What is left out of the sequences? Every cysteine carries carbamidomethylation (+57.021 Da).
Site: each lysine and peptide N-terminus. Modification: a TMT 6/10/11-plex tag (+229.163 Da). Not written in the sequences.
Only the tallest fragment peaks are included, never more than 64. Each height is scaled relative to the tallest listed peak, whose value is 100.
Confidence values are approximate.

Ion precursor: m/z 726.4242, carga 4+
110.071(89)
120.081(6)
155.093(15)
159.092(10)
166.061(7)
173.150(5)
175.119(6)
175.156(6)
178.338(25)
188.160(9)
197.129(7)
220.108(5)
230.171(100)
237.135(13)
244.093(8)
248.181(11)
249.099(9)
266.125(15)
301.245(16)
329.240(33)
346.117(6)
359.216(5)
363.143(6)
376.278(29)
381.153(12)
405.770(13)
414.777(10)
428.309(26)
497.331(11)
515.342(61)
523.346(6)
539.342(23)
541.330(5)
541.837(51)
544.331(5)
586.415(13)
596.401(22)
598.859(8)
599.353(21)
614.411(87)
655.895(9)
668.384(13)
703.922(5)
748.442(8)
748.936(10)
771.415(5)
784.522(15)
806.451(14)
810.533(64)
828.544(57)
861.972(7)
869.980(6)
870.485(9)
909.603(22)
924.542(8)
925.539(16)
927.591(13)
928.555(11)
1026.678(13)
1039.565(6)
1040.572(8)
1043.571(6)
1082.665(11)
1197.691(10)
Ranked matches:
1. VVSVLTVVHQDWLN[Deamidated]GKEYK [99%]
PTMs: deamidation on N14 | Formula: C126[13C]12H219N28[15N]3O36 | Share of listed intensity explained: 77% | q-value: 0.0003 | Source protein: Immunoglobulin heavy constant gamma 2 (IGHG2, P01859)
Fragment ions:
| m/z | ion |
|---|---|
| 376.28 | y1 |
| 539.34 | y2 |
| 668.38 | y3 |
| 1082.67 | y5 |
| 541.84 | y5^2 |
| 1197.69 | y6 |
| 599.35 | y6^2 |
| 655.90 | y7^2 |
| 748.94 | y8^2 |
| 806.45 | y9^2 |
| 870.49 | y10^2 |
| 329.24 | b1 |
| 428.31 | b2 |
| 515.34 | b3 |
| 614.41 | b4 |
| 828.54 | b6 |
| 1026.68 | b8 |
| 703.92 | b11^2 |
| 861.97 | y10-17^2 |
| 497.33 | b3-18 |
| 596.40 | b4-18 |
| 810.53 | b6-18 |
| 909.60 | b7-18 |
| 301.25 | a1 |
| 586.42 | a4 |
| 237.14 | int. VH |
| 244.09 | int. QD |
| 266.13 | int. HQ |
| 381.15 | int. HQD |
| 544.33 | int. GKE |
| 110.07 | immonium H |
| 159.09 | immonium W |
| 230.17 | cleaved tag |

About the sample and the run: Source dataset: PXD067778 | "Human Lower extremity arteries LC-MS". Sampled organism(s): Homo sapiens. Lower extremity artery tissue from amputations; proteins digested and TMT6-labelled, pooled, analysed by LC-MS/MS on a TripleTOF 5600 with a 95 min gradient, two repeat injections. Conditions of this sample: material: lower extremity artery. Digestion: trypsin. Which instrument and fragmentation? TripleTOF 5600 and HCD.